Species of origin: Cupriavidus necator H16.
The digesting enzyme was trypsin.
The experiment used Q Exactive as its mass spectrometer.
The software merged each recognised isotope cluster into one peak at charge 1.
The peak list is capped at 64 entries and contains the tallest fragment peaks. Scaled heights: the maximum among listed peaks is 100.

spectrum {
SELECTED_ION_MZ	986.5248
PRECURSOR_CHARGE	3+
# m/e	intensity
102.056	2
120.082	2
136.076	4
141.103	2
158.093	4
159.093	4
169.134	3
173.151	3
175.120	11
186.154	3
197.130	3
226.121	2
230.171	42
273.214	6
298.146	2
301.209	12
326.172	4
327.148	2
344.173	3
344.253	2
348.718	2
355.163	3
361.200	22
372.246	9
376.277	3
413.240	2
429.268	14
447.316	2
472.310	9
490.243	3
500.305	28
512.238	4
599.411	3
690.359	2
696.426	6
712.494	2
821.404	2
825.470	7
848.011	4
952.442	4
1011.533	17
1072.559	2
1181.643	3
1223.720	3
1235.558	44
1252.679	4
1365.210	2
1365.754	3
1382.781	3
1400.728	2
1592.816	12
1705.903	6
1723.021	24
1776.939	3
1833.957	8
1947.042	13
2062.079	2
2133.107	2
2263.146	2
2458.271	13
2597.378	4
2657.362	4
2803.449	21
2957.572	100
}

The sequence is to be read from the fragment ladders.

Precursor m/z 986.5248 at 3+ works out to 2956.553 Da neutral mass.

y series read C-terminus first; origin at water plus a proton (19.018):
y1 175.120: +156.102 = R
y2 361.200: +186.080 = W
y3 490.243: +129.043 = E
y5 690.359: +200.116 = possibly L/I + S, or T + V (order not shown)
y6 821.404: +131.045 = M
y7 952.442: +131.038 = M
y 1235.558: +283.116 = possibly P + W (order not shown)
y 1592.816: +357.258 = K(+229.16)
y 1705.903: +113.087 = L/I
y 1776.939: +71.036 = A
y 1833.957: +57.018 = G
y 1947.042: +113.085 = L/I
y 2062.079: +115.037 = D
y 2133.107: +71.028 = A
y 2458.271: +325.164 = a gap (residues unknown)
y 2657.362: +199.091 = possibly A + Q (order not shown)
MH+ exceeds the last y ion by 300.20, corresponding to A with the terminal +229.16

b series, N-terminal end first, starting from the mass of a proton (1.007):
b1 301.209: +300.202 = A with the terminal +229.16
b2 372.246: +71.037 = A
b3 429.268: +57.022 = G
b4 500.305: +71.037 = A
b6 696.426: +196.121 = possibly P + V (order not shown)
b7 825.470: +129.044 = E
b 1011.533: +186.063 = possibly W, or A + D, or E + G (order not shown)
b 1181.643: +170.110 = possibly A + V, or G + L/I (order not shown)
b 1252.679: +71.036 = A
b 1365.754: +113.075 = L/I
b 1723.021: +357.267 = K(+229.16)
b 2597.378: +874.357 = a gap (residues unknown)
Taking water and the last b ion from MH+ leaves 342.17 = possibly R + W (order not shown)

Reading, N- to C-terminus: (+229.16)-AAGA(196.121 Da)EADLGALK(+229.16)(283.116 Da)MM(200.116 Da)EWR (unresolved stretches are given as masses). Read L as L or I.

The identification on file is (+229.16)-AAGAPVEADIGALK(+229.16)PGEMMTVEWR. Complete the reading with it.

- PV: calculated 196.121, observed 196.121
- PGE: calculated 283.117, observed 283.116
- TV: calculated 200.116, observed 200.116
Its calculated mass is 2956.556 Da, and the precursor gives 2956.553.

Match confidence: 99%
Peak annotations:
  102.056 immonium E
  158.093 y(1)-NH3
  159.093 immonium W
  169.134 internal-PV-CO
  175.120 y(1)
  197.130 internal-PV
  226.121 internal-GAP
  230.171 cleaved tag
  273.214 a(1)
  301.209 b(1)
  326.172 internal-PVE
  344.173 y(2)-NH3
  344.253 a(2)
  361.200 y(2)
  372.246 b(2)
  429.268 b(3)
  472.310 a(4)
  490.243 y(3)
  500.305 b(4)
  512.238 internal-PVEAD
  599.411 internal-GALK(+229.16)
  690.359 y(5)
  696.426 b(6)
  821.404 y(6)
  825.470 b(7)
  952.442 y(7)
  1011.533 b(9)
  1181.643 b(11)
  1235.558 y(10)
  1252.679 b(12)
  1365.754 b(13)
  1592.816 y(11)
  1705.903 y(12)
  1723.021 b(14)
  1776.939 y(13)
  1833.957 y(14)
  1947.042 y(15)
  2062.079 y(16)
  2133.107 y(17)
  2458.271 y(20)
  2597.378 b(22)
  2657.362 y(23)
  2957.572 precursor